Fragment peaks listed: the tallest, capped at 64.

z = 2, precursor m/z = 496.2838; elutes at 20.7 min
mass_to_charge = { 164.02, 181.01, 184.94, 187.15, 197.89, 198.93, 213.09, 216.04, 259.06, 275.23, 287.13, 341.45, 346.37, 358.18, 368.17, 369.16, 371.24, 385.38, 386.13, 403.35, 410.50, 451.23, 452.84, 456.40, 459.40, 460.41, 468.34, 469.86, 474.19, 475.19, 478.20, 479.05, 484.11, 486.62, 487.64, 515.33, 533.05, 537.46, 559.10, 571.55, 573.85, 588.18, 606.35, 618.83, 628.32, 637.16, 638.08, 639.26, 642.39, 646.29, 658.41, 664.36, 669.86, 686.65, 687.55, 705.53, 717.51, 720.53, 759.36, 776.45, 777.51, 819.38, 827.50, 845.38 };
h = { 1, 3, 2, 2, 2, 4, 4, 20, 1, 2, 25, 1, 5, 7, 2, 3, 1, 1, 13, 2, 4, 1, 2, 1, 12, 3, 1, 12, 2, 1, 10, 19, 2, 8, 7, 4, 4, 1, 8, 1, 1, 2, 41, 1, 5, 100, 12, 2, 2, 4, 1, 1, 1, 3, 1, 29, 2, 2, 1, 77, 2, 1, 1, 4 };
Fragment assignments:
y3 +AQK 346.37
y4 +L 459.40
y5 +F 606.35
y6 +V 705.53
y7 +A 776.45
b2 +SQ 216.04
b3 +A 287.13
b4 +V 386.13
b6 +FL 646.29
b7 +A 717.51
b8 +Q 845.38
b2-17 198.93
b4-17 369.16
b5-18 515.33
b6-18 628.32
a4 358.18
y4+i 460.41
y7+i 777.51
Proposed peptide: SQAVFLAQK (prob. 99%)
Mods: none
Molecular formula: C45H74N12O13
Error: +3.2 ppm
Backbone bonds with an ion: 7 of 8
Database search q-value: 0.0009

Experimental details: Conditions of this sample: organism: Thraustochytrium sp; strain: ATCC 26185; material: cells; treatment: NaCl 0 g/L. The proteins were cleaved with trypsin. Fragmentation: CID. MS2 resolution: low (0.5 m/z tolerance).